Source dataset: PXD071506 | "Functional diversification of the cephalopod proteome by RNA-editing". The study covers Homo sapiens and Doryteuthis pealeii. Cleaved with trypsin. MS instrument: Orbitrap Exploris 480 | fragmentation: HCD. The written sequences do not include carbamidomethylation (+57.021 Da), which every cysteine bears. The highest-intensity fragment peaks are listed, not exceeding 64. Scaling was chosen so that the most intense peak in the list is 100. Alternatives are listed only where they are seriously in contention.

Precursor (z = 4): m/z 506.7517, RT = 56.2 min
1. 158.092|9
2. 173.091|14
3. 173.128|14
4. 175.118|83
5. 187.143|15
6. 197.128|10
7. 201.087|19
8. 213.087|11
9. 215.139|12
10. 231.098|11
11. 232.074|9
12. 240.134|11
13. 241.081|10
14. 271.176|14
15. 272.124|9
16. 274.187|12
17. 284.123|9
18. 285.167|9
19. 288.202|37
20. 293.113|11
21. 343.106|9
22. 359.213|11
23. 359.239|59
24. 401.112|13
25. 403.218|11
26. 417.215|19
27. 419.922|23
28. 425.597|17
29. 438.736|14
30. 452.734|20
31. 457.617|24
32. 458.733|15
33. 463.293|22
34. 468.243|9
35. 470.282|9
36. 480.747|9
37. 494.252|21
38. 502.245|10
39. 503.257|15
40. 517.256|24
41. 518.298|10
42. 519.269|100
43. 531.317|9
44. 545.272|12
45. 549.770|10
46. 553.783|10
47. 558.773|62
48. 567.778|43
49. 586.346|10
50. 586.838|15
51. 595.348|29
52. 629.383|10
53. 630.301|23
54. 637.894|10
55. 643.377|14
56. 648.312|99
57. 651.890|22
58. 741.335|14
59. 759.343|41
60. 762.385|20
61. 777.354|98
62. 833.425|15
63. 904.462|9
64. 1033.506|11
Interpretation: RQGKYEAAETLEECALR, probability 99%
Mods: only the fixed ones
Formula: C84H138N26O30S
Calculated mass: 2022.9793 Da
Matched intensity: 68%
Bonds covered: 13 of 16
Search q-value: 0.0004
Source protein: Kinesin light chain (P46825)
Position in protein: 483-499
Measured neutral mass: 2022.978 Da
Order not shown by the fragments: R1-Q2, G3-K4, Y5-E6
Matched peaks: y1-17 158.092, EA-28 internal 173.091, y1 175.118, TL-28 internal 187.143, TL-18 internal 197.128, EA internal 201.087, ET-18 internal 213.087, TL internal 215.139, ET internal 231.098, CA internal 232.074, y2-17 271.176, EAA internal 272.124, b2 285.167, y2 288.202, YE internal 293.113, y3 359.239, b7^2 417.215, b8^2 452.734, b4 470.282, precursor-18^4 502.245, b9^2 517.256, y4 519.269, b10-18^2 558.773, b10^2 567.778, y5-18 630.301, y5 648.312, y6-18 759.343, b6 762.385, y6 777.354, b7 833.425, b8 904.462, b9 1033.506